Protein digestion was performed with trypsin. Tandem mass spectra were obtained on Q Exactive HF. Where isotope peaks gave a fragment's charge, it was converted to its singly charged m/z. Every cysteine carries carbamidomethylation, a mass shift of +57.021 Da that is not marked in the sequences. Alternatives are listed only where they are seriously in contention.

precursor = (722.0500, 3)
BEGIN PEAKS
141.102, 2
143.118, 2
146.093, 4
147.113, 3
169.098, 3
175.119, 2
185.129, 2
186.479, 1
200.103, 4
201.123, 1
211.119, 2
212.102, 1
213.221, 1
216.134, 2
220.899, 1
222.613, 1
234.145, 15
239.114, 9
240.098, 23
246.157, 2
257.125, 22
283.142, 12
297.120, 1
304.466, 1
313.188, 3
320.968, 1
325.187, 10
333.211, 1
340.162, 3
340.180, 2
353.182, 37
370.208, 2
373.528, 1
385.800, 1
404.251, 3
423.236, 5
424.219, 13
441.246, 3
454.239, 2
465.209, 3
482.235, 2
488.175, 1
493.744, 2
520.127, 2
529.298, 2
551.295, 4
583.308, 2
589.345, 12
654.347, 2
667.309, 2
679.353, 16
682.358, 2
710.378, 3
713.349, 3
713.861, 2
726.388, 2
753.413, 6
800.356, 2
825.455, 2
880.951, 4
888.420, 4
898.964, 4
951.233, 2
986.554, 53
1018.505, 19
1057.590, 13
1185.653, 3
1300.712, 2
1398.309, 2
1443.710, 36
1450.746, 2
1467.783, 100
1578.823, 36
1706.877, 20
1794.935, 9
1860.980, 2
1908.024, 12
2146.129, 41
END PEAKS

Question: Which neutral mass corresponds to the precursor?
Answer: Evaluating 3 × (m/z − 1.00728) gives 2163.128 Da.

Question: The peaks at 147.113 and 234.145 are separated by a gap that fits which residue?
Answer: The distance between the peaks is 87.032, which fits the residue mass of serine (S), 87.032.

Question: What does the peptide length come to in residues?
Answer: Number of residues: 21.

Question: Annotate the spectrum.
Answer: 141.102 -> internal PA-CO; 147.113 -> y1; 169.098 -> internal PA; 185.129 -> internal LA; 200.103 -> internal AQ; 216.134 -> y2-H2O; 234.145 -> y2; 239.114 -> b2-H2O; 240.098 -> b2-NH3; 257.125 -> b2; 283.142 -> internal PAN; 313.188 -> internal QLA; 333.211 -> y3; 340.162 -> internal PANG; 353.182 -> b3-NH3; 370.208 -> b3; 404.251 -> y4; 423.236 -> b4-H2O; 424.219 -> b4-NH3; 441.246 -> b4; 482.235 -> internal PANGAA; 529.298 -> y10^2; 551.295 -> b5-H2O; 583.308 -> internal PLKED; 654.347 -> internal PLKEDA; 679.353 -> b6-H2O; 880.951 -> b17^2; 986.554 -> y9; 1018.505 -> b10-H2O; 1057.590 -> y10; 1185.653 -> y12; 1450.746 -> y15-NH3; 1467.783 -> y15; 1578.823 -> y16-NH3; 1706.877 -> y17-NH3; 1794.935 -> y18; 1908.024 -> y19

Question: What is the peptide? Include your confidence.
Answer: QQLAQQPANGAAPLKEDAVSK
Estimated probability: 99%

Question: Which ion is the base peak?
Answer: m/z 1467.783: y15, the last 15 residues (PANGAAPLKEDAVSK), charge 1+.

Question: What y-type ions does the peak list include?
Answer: y1, y2, y3, y4, y9, y10, y12, y15, y18 and y19.

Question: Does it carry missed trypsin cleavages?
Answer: 1: after K15.